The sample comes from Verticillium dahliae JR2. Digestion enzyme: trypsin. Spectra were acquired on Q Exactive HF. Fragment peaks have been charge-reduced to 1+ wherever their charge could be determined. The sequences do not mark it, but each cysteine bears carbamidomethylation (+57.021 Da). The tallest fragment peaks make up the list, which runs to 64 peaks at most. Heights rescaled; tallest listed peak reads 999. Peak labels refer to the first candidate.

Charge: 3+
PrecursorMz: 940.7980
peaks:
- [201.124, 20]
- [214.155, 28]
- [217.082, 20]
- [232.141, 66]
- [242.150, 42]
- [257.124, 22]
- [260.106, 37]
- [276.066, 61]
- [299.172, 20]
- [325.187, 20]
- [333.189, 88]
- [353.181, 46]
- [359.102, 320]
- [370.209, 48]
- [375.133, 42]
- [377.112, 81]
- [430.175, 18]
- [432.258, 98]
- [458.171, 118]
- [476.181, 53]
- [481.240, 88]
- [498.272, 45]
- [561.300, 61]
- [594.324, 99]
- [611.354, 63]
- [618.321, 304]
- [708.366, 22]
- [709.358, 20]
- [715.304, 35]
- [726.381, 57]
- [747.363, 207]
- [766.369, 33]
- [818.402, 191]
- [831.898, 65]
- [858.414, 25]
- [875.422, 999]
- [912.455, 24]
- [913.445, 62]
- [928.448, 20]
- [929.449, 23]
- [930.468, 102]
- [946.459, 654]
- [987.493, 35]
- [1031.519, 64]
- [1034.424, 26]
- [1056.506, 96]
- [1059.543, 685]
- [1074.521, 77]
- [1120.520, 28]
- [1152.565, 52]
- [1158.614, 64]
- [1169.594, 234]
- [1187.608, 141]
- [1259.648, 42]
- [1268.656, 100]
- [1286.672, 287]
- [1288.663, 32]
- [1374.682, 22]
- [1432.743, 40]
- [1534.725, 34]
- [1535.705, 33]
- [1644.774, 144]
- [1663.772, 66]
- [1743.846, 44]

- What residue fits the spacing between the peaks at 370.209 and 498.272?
  Difference 128.063, in line with glutamine (Q) (residue mass 128.059).

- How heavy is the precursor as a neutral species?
  The m/z less the proton mass (1.00728), all multiplied by 3, is 2819.372 Da.

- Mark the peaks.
  y2 (232.141) | y3 (333.189) | y4 (432.258) | y5 (561.300) | y6 (618.321) | y7 (747.363) | y8 (818.402) | y9 (875.422) | y10 (946.459) | y11 (1059.543) | y12 (1158.614) | y14 (1374.682) | y15 (1534.725) | b2 (242.150) | b3 (299.172) | b4 (370.209) | b5 (498.272) | b6 (611.354) | b7 (726.381) | b9 (930.468) | b10 (987.493) | b11 (1074.521) | b12 (1187.608) | b13 (1286.672) | y10-H2O (928.448) | b4-NH3 (353.181) | b5-NH3 (481.240) | b6-NH3 (594.324) | b7-H2O (708.366) | b7-NH3 (709.358) | b8-NH3 (766.369) | b9-H2O (912.455) | b9-NH3 (913.445) | b11-H2O (1056.506) | b12-H2O (1169.594) | b13-H2O (1268.656) | b16-H2O (1644.774) | b17-H2O (1743.846) | a2 (214.155) | SI internal (201.124) | DT internal (217.082) | GAQ internal (257.124) | VC internal (260.106) | CD internal (276.066) | CDT-H2O internal (359.102) | VCD internal (375.133) | CDT internal (377.112) | VCDT internal (476.181) | y10-H2O M+1 (929.449)

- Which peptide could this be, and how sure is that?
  {"QLGAQIDGFGSIVCDTVIAGAEGEVTGR": "secure, 99%"}

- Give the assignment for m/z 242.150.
  m/z 242.150 is labelled b2, which refers to the first 2 residues (QL), charge 1+.